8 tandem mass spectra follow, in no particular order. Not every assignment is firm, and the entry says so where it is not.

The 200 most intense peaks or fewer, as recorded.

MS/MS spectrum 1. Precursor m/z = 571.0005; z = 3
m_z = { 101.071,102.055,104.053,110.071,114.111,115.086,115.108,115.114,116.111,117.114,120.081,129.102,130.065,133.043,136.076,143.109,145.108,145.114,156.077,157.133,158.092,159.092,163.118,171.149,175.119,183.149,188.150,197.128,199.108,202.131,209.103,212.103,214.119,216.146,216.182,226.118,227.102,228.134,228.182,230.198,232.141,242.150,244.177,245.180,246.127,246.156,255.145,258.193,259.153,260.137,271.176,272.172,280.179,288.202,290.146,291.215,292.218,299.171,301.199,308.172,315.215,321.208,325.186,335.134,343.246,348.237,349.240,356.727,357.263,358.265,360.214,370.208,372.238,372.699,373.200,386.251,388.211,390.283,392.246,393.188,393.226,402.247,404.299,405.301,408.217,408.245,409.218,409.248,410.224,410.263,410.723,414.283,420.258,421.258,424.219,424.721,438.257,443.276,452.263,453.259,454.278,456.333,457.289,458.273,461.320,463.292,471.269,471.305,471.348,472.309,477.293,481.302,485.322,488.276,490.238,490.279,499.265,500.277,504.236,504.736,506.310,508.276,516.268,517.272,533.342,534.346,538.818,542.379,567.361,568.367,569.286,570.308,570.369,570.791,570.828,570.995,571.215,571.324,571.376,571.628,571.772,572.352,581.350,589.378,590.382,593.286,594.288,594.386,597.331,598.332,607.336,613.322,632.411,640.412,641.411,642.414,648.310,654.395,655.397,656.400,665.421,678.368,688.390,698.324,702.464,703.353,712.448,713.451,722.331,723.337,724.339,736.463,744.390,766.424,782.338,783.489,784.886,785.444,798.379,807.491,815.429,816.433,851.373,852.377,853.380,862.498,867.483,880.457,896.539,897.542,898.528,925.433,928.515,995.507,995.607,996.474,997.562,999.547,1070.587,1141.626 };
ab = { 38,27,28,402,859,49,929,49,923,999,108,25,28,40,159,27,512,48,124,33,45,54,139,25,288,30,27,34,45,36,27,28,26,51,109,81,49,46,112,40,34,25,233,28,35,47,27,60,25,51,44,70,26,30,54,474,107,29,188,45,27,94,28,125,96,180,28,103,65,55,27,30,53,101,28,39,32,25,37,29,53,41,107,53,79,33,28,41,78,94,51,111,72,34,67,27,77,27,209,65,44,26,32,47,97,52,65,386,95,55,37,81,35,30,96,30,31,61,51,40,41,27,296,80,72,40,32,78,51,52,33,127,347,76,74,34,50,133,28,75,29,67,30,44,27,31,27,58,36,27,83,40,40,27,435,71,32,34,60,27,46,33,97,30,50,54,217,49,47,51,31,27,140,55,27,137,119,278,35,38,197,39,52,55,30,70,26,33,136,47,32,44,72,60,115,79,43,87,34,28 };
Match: (+144.10)-VVAGVAAALAHK(+144.10)YH(+15.99) (confidence 0.25); alternatively (+144.10)-VVAGVAAALAH(+15.99)K(+144.10)YH (confidence 0.05)
Measured neutral mass: 1709.980 Da
Ions assigned, taking the likeliest candidate:
* 110.071 = Imm-H
* 114.111 = reporter ion
* 115.108 = reporter ion
* 115.114 = reporter ion
* 116.111 = reporter ion
* 117.114 = reporter ion
* 136.076 = Imm-Y
* 145.108 = intact tag
* 214.119 = int(AAA)
* 216.182 = a1
* 228.134 = int(VAG)
* 242.150 = int(VAA)
* 244.177 = b1
* 245.180 = b1 M+1
* 299.171 = int(AGVA)
* 335.134 = y2
* 343.246 = b2
* 372.699 = y4 2+
* 373.200 = y4 2+ M+1
* 393.226 = int(ALAH)
* 408.217 = y5 2+
* 414.283 = b3
* 471.305 = b4
* 472.309 = b4 M+1
* 481.302 = int(AHK(+144.10))
* 500.277 = y7 2+
* 594.386 = int(LAHK(+144.10))
* 607.336 = y3
* 641.411 = b6
* 642.414 = b6 M+1
* 712.448 = b7
* 713.451 = b7 M+1
* 744.390 = y4
* 783.489 = b8
* 815.429 = y5
* 816.433 = y5 M+1
* 928.515 = y6
* 999.547 = y7
* 1070.587 = y8
* 1141.626 = y9

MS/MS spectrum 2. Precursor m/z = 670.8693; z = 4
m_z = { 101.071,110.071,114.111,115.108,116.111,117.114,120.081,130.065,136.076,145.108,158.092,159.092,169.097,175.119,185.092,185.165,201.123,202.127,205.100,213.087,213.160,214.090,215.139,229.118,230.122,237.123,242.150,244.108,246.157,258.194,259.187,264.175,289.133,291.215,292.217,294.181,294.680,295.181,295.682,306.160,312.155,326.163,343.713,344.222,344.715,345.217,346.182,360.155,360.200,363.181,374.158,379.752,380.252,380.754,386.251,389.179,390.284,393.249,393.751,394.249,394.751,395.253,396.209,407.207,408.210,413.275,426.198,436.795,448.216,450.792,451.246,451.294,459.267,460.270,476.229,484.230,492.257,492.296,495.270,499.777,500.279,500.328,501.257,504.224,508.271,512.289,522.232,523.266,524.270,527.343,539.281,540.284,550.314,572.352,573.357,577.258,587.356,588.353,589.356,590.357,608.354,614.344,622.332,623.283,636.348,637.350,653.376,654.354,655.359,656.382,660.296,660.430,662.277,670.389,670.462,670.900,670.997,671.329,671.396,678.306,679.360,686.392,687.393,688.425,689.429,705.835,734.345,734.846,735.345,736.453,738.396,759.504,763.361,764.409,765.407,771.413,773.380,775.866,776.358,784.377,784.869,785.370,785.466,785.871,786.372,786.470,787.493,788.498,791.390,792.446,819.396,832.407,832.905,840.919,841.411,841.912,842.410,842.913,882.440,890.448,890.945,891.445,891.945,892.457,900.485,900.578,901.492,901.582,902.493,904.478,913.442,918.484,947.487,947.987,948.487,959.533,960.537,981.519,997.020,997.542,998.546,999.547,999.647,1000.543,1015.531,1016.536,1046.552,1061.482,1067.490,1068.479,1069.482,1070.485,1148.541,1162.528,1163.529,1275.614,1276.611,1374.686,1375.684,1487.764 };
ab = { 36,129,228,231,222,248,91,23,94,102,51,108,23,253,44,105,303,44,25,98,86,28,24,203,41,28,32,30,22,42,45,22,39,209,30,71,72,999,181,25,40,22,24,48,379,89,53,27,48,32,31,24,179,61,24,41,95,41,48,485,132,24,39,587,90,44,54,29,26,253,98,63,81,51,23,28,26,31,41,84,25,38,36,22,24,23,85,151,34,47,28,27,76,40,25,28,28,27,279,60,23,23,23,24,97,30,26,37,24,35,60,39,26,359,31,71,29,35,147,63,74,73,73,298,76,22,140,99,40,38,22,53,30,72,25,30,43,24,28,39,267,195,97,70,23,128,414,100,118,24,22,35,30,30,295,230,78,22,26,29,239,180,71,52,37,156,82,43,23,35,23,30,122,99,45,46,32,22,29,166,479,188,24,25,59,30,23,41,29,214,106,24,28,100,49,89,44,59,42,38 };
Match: (+144.10)-K(+144.10)GDVVIVLTGWRPGSGFTN(+0.98)TMR (confidence 0.99)
Elemental formula: C114[13C]6H194N32[15N]2O33S
Error: +2.6 ppm
Intensity explained: 55%
Measured neutral mass: 2679.448 Da
Residues whose order the peaks leave open: K1-D3, W11-R12, P13-F17
Ions assigned:
* 114.111 = reporter ion
* 115.108 = reporter ion
* 116.111 = reporter ion
* 117.114 = reporter ion
* 120.081 = Imm-F
* 145.108 = intact tag
* 158.092 = y1-NH3
* 159.092 = Imm-W
* 175.119 = y1
* 185.165 = int(VI-CO)
* 213.160 = int(VI)
* 215.139 = int(LT)
* 244.108 = int(GW)
* 289.133 = y2-NH3
* 295.181 = b3 2+
* 295.682 = b3 2+ M+1
* 306.160 = y2
* 344.715 = b4 2+
* 345.217 = b4 2+ M+1
* 394.249 = b5 2+
* 394.751 = b5 2+ M+1
* 395.253 = b5 2+ M+2
* 407.207 = y3
* 408.210 = y3 M+1
* 450.792 = b6 2+
* 451.294 = b6 2+ M+1
* 500.328 = b7 2+
* 501.257 = int(TGWR)
* 504.224 = y4-H2O
* 522.232 = y4
* 589.356 = b3
* 590.357 = b3 M+1
* 623.283 = y5
* 660.430 = a4
* 688.425 = b4
* 689.429 = b4 M+1
* 705.835 = y12 2+
* 734.345 = y13 2+
* 734.846 = y13 2+ M+1
* 735.345 = y13 2+ M+2
* 775.866 = y14-H2O 2+
* 776.358 = y14-NH3 2+
* 784.869 = y14 2+
* 785.370 = y14 2+ M+1
* 785.871 = y14 2+ M+2
* 786.372 = y14 2+ M+3
* 787.493 = b5
* 788.498 = b5 M+1
* 832.407 = y15-H2O 2+
* 832.905 = y15-H2O 2+ M+1
* 841.411 = y15 2+
* 841.912 = y15 2+ M+1
* 842.410 = y15 2+ M+2
* 842.913 = y15 2+ M+3
* 882.440 = y16-NH3 2+
* 890.945 = y16 2+
* 891.445 = y16 2+ M+1
* 891.945 = y16 2+ M+2
* 900.578 = b6
* 901.582 = b6 M+1
* 947.487 = y17 2+
* 947.987 = y17 2+ M+1
* 948.487 = y17 2+ M+2
* 997.020 = y18 2+
* 999.647 = b7
* 1046.552 = y19 2+
* 1068.479 = y10
* 1069.482 = y10 M+1
* 1070.485 = y10 M+2

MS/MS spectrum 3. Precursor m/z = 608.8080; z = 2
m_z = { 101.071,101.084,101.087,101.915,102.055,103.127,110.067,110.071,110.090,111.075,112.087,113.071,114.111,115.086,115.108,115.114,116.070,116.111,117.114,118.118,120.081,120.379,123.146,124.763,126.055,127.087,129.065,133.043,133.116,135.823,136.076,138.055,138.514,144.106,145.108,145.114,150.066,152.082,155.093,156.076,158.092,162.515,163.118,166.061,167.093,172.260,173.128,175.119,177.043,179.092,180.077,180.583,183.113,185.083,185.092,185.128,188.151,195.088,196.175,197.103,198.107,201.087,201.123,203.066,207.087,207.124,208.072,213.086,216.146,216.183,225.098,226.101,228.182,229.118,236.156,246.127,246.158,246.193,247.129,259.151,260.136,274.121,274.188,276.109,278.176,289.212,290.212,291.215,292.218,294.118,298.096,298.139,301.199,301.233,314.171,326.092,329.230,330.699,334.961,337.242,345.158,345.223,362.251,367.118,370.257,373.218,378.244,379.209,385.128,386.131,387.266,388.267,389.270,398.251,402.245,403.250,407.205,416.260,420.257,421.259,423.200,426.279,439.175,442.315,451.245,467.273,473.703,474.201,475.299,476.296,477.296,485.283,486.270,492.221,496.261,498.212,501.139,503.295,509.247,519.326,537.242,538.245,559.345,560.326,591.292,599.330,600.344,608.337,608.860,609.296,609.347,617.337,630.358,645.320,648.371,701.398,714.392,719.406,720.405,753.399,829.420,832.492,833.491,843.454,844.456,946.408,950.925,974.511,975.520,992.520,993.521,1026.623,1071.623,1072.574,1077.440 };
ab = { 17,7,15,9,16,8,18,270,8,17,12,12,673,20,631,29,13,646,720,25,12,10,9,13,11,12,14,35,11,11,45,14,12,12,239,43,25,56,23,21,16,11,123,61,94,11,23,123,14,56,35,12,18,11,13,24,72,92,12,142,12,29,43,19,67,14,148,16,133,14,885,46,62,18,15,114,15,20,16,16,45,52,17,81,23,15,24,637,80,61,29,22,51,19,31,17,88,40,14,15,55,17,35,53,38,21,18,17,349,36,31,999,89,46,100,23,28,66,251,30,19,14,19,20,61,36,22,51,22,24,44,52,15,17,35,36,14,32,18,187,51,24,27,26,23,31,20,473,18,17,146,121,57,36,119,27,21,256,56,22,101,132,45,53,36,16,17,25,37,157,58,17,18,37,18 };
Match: SHC(+57.02)IAEVEK(+144.10) (confidence 0.99)
Elemental formula: C48[13C]3H85N14[15N]O17S
Error: -2.1 ppm
Intensity explained: 58%
Measured neutral mass: 1215.601 Da
Residues whose order the peaks leave open: S1-H2
Ions assigned:
* 102.055 = Imm-E
* 110.071 = Imm-H
* 111.075 = Imm-H M+1
* 114.111 = reporter ion
* 115.108 = reporter ion
* 115.114 = reporter ion
* 116.111 = reporter ion
* 117.114 = reporter ion
* 118.118 = reporter ion M+1
* 133.043 = Imm-C(cam)
* 145.108 = intact tag
* 185.128 = int(IA)
* 197.103 = a2
* 198.107 = a2 M+1
* 201.087 = int(AE)
* 201.123 = int(EV-CO)
* 207.087 = b2-H2O
* 225.098 = b2
* 226.101 = b2 M+1
* 229.118 = int(EV)
* 246.127 = int(C(+57.02)I-CO)
* 247.129 = int(C(+57.02)I-CO) M+1
* 274.121 = int(C(+57.02)I)
* 274.188 = y1-NH3
* 291.215 = y1
* 292.218 = y1 M+1
* 298.096 = int(HC(+57.02))
* 314.171 = int(IAE)
* 345.158 = int(C(+57.02)IA)
* 367.118 = b3-H2O
* 385.128 = b3
* 386.131 = b3 M+1
* 402.245 = y2-H2O
* 403.250 = y2-H2O M+1
* 420.257 = y2
* 421.259 = y2 M+1
* 474.201 = int(C(+57.02)IAE)
* 498.212 = b4
* 519.326 = y3
* 630.358 = y4-H2O
* 648.371 = y4
* 701.398 = y5-H2O
* 719.406 = y5
* 720.405 = y5 M+1
* 832.492 = y6
* 833.491 = y6 M+1
* 974.511 = y7-H2O
* 992.520 = y7
* 993.521 = y7 M+1

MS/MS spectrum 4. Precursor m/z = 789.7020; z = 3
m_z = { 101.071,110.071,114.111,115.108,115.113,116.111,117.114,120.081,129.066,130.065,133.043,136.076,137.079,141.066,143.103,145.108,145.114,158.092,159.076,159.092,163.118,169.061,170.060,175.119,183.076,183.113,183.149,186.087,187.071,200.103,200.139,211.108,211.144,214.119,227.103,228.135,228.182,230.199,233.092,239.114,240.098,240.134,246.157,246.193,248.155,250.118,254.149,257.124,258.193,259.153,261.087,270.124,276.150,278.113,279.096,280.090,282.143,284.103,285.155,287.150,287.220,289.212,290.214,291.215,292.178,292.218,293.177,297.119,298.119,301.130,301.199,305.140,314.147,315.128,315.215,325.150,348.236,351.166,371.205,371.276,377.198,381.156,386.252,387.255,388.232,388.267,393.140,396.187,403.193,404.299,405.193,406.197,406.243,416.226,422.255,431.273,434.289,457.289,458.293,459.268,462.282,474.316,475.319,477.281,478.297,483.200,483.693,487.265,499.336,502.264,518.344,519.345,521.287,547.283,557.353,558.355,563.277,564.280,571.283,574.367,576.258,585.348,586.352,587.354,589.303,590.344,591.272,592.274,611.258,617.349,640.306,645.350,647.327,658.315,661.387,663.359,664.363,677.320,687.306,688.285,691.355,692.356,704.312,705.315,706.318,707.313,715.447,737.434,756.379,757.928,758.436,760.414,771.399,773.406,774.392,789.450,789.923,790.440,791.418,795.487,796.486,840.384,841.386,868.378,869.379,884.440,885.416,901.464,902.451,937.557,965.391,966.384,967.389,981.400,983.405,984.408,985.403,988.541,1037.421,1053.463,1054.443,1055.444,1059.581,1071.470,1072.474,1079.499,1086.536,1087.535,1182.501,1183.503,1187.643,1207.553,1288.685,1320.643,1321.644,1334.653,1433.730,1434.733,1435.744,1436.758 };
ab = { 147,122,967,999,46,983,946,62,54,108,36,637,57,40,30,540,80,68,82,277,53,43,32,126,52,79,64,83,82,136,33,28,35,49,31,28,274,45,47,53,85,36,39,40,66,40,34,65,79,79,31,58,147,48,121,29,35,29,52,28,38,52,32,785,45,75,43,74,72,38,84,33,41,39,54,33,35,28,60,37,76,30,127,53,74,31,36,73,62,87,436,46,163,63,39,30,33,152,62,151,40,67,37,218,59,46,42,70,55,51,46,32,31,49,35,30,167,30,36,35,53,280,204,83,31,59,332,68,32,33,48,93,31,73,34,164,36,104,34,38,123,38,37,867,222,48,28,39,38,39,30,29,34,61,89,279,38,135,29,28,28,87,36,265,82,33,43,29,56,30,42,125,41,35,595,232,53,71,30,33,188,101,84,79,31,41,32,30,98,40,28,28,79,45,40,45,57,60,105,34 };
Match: none found
Measured neutral mass: 2366.084 Da

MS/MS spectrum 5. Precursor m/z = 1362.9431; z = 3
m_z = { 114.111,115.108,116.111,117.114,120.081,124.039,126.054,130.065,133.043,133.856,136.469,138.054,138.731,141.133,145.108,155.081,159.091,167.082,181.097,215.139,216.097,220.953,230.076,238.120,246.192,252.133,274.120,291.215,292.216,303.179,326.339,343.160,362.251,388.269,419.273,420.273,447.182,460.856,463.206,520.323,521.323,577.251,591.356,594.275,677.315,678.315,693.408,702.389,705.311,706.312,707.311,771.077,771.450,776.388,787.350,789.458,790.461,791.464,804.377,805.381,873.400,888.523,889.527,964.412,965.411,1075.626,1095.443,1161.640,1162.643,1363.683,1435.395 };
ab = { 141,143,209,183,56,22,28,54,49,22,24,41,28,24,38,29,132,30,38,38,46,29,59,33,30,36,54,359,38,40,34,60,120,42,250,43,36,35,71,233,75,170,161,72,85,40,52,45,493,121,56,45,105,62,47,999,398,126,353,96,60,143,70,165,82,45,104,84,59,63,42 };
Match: (+144.10)-GTC(+57.02)NQVC(+57.02)MSQMC(+57.02)TFDTLNDLC(+57.02)GWSWVPTATGAK(+144.10) at M+2 (confidence 0.85)
Elemental formula: C166[13C]6H266N46[15N]2O55S6
Intensity explained: 86%
Measured neutral mass: 4085.807 Da (M+2 peak)
Residues whose order the peaks leave open: G1-T2, S9-W23, S24-W25, P27-T28
Ions assigned:
* 114.111 = reporter ion
* 115.108 = reporter ion
* 116.111 = reporter ion
* 117.114 = reporter ion
* 120.081 = Imm-F
* 133.043 = Imm-C(cam)
* 145.108 = intact tag
* 159.091 = Imm-W
* 215.139 = int(TL)
* 216.097 = int(SQ)
* 230.076 = int(ND)
* 274.120 = int(LC(+57.02))
* 291.215 = y1
* 292.216 = y1 M+1
* 303.179 = b2
* 343.160 = int(LND)
* 362.251 = y2
* 419.273 = y3
* 420.273 = y3 M+1
* 463.206 = b3
* 520.323 = y4
* 521.323 = y4 M+1
* 577.251 = b4
* 591.356 = y5
* 677.315 = a5
* 678.315 = a5 M+1
* 705.311 = b5
* 706.312 = b5 M+1
* 707.311 = b5 M+2
* 771.450 = y7-H2O
* 776.388 = a6
* 787.350 = b6-NH3
* 789.458 = y7
* 790.461 = y7 M+1
* 791.464 = y7 M+2
* 804.377 = b6
* 805.381 = b6 M+1
* 888.523 = y8
* 889.527 = y8 M+1
* 964.412 = b7
* 965.411 = b7 M+1
* 1095.443 = b8
* 1161.640 = y10
* 1162.643 = y10 M+1

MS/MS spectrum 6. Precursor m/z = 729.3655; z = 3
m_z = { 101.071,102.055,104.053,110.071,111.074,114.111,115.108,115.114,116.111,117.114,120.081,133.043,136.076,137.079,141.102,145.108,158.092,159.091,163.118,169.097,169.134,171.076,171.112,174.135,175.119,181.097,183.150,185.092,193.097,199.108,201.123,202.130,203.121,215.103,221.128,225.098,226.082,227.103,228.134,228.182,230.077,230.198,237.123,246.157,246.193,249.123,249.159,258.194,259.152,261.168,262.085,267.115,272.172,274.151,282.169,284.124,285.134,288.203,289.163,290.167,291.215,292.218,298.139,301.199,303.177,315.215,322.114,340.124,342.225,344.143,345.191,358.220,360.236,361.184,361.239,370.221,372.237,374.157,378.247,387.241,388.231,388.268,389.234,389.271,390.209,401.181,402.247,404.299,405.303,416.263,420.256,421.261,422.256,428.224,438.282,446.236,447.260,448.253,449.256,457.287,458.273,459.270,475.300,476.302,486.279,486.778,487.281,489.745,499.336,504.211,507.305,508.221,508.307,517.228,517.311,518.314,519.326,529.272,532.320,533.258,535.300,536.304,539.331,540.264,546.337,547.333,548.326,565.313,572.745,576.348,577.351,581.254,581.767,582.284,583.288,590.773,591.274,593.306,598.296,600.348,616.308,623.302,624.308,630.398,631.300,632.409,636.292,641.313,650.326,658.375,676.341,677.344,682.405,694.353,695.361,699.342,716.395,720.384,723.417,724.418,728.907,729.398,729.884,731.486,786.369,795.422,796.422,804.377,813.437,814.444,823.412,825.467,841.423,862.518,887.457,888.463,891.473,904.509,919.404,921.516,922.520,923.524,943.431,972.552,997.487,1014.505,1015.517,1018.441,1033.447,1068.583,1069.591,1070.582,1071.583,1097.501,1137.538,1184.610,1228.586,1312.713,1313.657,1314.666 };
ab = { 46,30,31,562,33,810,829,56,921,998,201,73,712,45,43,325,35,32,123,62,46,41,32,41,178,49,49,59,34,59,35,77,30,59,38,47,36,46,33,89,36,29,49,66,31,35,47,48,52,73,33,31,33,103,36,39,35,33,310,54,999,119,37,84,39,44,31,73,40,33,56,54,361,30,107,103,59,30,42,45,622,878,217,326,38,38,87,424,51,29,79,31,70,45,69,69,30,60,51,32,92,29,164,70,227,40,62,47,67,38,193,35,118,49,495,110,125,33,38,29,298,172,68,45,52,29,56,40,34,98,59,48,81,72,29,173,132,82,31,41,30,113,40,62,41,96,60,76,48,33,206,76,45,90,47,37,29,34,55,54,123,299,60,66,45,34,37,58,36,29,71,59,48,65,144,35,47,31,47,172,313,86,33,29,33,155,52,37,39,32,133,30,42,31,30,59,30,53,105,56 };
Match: (+144.10)-HNSGTYN(+0.98)NQYMVLDLK(+144.10) (confidence 0.85); alternatively (+144.10)-HNSGTYNN(+0.98)QYMVLDLK(+144.10) (confidence 0.10)
Elemental formula: C90[13C]6H148N24[15N]2O30S
Error: +1.3 ppm
Intensity explained: 36%
Measured neutral mass: 2185.075 Da
Residues whose order the peaks leave open: N2-G4, M11-V12
Ions assigned, taking the likeliest candidate:
* 101.071 = Imm-Q
* 104.053 = Imm-M
* 110.071 = Imm-H
* 111.074 = Imm-H M+1
* 114.111 = reporter ion
* 115.108 = reporter ion
* 115.114 = reporter ion
* 116.111 = reporter ion
* 117.114 = reporter ion
* 136.076 = Imm-Y
* 137.079 = Imm-Y M+1
* 145.108 = intact tag
* 282.169 = b1
* 291.215 = y1
* 292.218 = y1 M+1
* 404.299 = y2
* 405.303 = y2 M+1
* 508.221 = b8-H2O 2+
* 517.228 = b8 2+
* 519.326 = y3
* 540.264 = b4
* 572.745 = b9-NH3 2+
* 581.254 = b9 2+
* 623.302 = b5-H2O
* 624.308 = b5-H2O M+1
* 632.409 = y4
* 641.313 = b5
* 786.369 = b6-H2O
* 804.377 = b6
* 862.518 = y6
* 919.404 = b7
* 1033.447 = b8

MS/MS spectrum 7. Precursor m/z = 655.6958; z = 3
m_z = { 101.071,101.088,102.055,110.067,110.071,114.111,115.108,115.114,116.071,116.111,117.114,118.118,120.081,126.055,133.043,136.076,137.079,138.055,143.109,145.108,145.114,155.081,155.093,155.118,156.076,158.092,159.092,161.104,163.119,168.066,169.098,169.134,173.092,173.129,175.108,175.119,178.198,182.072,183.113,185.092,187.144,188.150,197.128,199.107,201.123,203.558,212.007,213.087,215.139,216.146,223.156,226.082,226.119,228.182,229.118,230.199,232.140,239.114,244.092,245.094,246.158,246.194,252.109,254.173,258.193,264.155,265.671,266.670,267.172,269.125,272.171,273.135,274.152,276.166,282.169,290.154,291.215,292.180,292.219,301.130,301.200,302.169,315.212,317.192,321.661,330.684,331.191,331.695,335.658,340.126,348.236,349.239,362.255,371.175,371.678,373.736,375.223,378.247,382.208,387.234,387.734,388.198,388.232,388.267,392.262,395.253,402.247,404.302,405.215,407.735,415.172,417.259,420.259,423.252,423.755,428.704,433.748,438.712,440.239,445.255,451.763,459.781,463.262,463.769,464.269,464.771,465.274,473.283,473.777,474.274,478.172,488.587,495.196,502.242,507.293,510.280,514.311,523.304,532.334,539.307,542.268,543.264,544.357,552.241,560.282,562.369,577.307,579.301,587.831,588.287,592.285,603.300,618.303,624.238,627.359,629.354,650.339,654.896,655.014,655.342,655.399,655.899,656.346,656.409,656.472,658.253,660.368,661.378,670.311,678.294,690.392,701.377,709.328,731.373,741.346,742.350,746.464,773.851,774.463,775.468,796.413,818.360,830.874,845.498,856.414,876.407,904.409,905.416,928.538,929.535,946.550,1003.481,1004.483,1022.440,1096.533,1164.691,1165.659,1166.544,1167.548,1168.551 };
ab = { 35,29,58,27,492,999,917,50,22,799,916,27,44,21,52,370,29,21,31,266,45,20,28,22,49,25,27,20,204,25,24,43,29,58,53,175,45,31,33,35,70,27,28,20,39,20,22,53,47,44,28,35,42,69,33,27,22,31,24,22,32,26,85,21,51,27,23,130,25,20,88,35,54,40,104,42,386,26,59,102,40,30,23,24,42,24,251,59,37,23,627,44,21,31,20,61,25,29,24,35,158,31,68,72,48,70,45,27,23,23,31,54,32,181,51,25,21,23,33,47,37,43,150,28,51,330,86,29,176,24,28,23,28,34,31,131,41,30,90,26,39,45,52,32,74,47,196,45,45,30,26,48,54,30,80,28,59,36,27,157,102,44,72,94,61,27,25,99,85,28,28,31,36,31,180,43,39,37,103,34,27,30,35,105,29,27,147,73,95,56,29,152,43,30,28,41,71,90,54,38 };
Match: (+144.10)-K(+144.10)DEIATVETINN(+0.98)GK(+144.10) (confidence 0.90)
Elemental formula: C76[13C]9H145N20[15N]3O29
Error: -6.9 ppm
Intensity explained: 52%
Measured neutral mass: 1964.066 Da
Residues whose order the peaks leave open: K1-D2
Ions assigned:
* 102.055 = Imm-E
* 114.111 = reporter ion
* 115.108 = reporter ion
* 115.114 = reporter ion
* 116.111 = reporter ion
* 117.114 = reporter ion
* 118.118 = reporter ion M+1
* 145.108 = intact tag
* 266.670 = b2 2+
* 267.172 = b2 2+ M+1
* 291.215 = y1
* 292.219 = y1 M+1
* 331.191 = b3 2+
* 331.695 = b3 2+ M+1
* 348.236 = y2
* 349.239 = y2 M+1
* 387.734 = b4 2+
* 388.232 = b4 2+ M+1
* 423.252 = b5 2+
* 423.755 = b5 2+ M+1
* 445.255 = y3-H2O
* 463.262 = y3
* 464.269 = y3 M+1
* 464.771 = b6-H2O 2+
* 465.274 = b6-H2O 2+ M+1
* 473.777 = b6 2+
* 474.274 = b6 2+ M+1
* 510.280 = y8 2+
* 514.311 = b7-H2O 2+
* 523.304 = b7 2+
* 532.334 = b2
* 560.282 = y4-NH3
* 577.307 = y4
* 587.831 = b8 2+
* 629.354 = b9-H2O 2+
* 661.378 = b3
* 690.392 = y5
* 746.464 = a4
* 774.463 = b4
* 775.468 = b4 M+1
* 845.498 = b5
* 928.538 = b6-H2O
* 929.535 = b6-H2O M+1
* 946.550 = b6

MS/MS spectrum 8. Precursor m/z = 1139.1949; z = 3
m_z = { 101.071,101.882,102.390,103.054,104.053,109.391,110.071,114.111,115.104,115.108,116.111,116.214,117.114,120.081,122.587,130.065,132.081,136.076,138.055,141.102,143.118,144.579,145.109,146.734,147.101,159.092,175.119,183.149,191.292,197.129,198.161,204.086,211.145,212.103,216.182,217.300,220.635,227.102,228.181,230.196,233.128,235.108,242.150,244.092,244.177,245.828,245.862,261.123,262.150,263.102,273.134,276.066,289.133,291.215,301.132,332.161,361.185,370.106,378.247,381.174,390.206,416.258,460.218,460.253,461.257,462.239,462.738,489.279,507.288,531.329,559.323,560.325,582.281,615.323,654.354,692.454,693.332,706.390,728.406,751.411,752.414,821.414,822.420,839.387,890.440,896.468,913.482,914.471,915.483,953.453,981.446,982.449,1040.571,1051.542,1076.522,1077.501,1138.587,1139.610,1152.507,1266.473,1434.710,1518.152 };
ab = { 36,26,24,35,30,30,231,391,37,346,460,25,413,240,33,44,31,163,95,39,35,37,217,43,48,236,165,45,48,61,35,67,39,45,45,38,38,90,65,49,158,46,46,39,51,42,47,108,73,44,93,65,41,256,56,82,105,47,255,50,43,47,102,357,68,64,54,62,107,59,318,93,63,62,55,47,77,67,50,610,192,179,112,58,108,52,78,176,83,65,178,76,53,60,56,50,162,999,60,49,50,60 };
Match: (+144.10)-VSEVFDC(+57.02)WFESGSMPYAQVHYPFESK(+144.10) at M+1 (confidence 0.98)
Elemental formula: C152[13C]6H220N34[15N]2O45S2
Intensity explained: 63%
Measured neutral mass: 3414.563 Da (M+1 peak)
Residues whose order the peaks leave open: S2-E3, W8-V19
Ions assigned:
* 101.071 = Imm-Q
* 104.053 = Imm-M
* 110.071 = Imm-H
* 114.111 = reporter ion
* 115.104 = reporter ion
* 115.108 = reporter ion
* 116.111 = reporter ion
* 117.114 = reporter ion
* 120.081 = Imm-F
* 136.076 = Imm-Y
* 145.109 = intact tag
* 159.092 = Imm-W
* 216.182 = a1
* 233.128 = int(PY-CO)
* 235.108 = int(YA)
* 244.177 = b1
* 261.123 = int(PY)
* 263.102 = int(FD)
* 273.134 = int(HY-CO)
* 276.066 = int(DC(+57.02))
* 291.215 = y1
* 301.132 = int(HY)
* 332.161 = int(PYA)
* 378.247 = y2
* 460.218 = int(PYAQ)
* 460.253 = b3
* 461.257 = b3 M+1
* 489.279 = y3-H2O
* 507.288 = y3
* 531.329 = a4
* 559.323 = b4
* 560.325 = b4 M+1
* 654.354 = y4
* 706.390 = b5
* 751.411 = y5
* 752.414 = y5 M+1
* 821.414 = b6
* 822.420 = b6 M+1
* 896.468 = y6-H2O
* 914.471 = y6
* 953.453 = a7
* 981.446 = b7
* 982.449 = b7 M+1
* 1051.542 = y7

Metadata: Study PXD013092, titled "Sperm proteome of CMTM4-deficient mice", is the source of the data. Taxon: Mus musculus. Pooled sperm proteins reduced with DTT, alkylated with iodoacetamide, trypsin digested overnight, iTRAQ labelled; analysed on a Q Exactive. Protease: trypsin. The instrument was Q Exactive.